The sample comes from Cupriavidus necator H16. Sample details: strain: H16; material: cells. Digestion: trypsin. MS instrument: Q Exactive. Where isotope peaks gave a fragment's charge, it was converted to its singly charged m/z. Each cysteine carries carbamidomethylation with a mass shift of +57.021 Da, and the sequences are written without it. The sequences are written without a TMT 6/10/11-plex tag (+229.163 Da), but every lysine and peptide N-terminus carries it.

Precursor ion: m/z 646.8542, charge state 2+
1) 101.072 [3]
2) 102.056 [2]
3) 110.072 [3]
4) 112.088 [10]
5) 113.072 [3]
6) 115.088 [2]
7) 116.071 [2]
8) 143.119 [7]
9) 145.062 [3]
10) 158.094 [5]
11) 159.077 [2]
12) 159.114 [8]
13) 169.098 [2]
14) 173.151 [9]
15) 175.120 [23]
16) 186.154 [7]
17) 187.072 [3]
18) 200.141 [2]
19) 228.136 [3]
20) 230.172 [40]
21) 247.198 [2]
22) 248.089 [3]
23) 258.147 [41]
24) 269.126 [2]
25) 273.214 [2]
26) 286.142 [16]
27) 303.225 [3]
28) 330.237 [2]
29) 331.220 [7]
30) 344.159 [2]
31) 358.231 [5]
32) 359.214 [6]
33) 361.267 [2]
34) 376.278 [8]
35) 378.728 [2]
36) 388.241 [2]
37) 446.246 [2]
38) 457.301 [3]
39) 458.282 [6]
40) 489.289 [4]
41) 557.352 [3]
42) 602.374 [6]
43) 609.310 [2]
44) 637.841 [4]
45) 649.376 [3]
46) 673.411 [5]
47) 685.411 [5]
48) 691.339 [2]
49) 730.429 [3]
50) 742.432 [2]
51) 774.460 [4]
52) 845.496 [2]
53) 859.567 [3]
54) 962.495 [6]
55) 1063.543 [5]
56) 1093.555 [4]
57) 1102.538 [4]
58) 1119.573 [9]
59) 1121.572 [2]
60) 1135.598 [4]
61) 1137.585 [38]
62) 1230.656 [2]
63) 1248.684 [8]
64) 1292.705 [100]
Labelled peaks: 1292.705 -> p, 230.172 -> tag ion, 175.120 -> y1, 112.088 -> imm R-NH3, 331.220 -> b1, 602.374 -> b4, 962.495 -> y10, 158.094 -> y1-NH3, 673.411 -> b5, 774.460 -> b6, 489.289 -> b3, 303.225 -> a1, 845.496 -> b7, 102.056 -> imm E, 388.241 -> b2, 691.339 -> y7, 344.159 -> y3-NH3
Matches: {"TGTLATASGER": "99%"}
Modifications: only the fixed ones
Monoisotopic mass: 1291.6935 Da
Error: +0.3 ppm
Share of listed intensity explained: 46%
Bonds covered: 8 of 10
Precursor neutral mass: 1291.694 Da
Residues whose order the peaks leave open: S8-E10